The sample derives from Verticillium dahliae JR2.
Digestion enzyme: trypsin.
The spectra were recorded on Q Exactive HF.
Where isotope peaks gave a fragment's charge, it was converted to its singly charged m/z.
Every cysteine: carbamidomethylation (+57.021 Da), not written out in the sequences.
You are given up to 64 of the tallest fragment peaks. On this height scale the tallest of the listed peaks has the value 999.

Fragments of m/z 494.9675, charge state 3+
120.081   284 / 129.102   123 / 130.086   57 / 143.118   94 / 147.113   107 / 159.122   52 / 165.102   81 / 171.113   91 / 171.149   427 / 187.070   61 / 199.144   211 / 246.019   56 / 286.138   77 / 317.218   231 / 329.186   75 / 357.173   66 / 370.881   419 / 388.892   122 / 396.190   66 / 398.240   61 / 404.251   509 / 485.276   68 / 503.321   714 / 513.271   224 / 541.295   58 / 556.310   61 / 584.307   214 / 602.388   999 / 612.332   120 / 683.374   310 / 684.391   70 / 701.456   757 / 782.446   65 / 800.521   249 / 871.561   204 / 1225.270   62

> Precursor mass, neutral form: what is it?
Result 1481.881 Da; calc: (m/z − 1.00728) × 3.

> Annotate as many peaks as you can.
[(147.113, "y1+ +K"), (317.218, "y3+ +GL"), (404.251, "y4+ +S"), (503.321, "y5+ +V"), (602.388, "y6+ +V"), (701.456, "y7+ +V"), (800.521, "y8+ +V"), (871.561, "y9+ +A"), (357.173, "b4+"), (513.271, "b6+ +GV"), (612.332, "b7+ +V"), (683.374, "b8+ +A"), (782.446, "b9+ +V"), (129.102, "y1-H2O+"), (130.086, "y1-NH3+"), (396.190, "b5-H2O+"), (485.276, "a6+"), (143.118, "int VA-CO"), (171.113, "int VA"), (171.149, "int VV-CO"), (187.070, "int EG"), (199.144, "int VV"), (286.138, "int GVE")]

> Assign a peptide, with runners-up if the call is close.
* AGVEGVVAVVVVSGLK	99%

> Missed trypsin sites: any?
The peptide contains none.

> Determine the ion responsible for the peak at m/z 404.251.
The ion y4+ accounts for m/z 404.251: the last 4 residues (SGLK), charge 1+.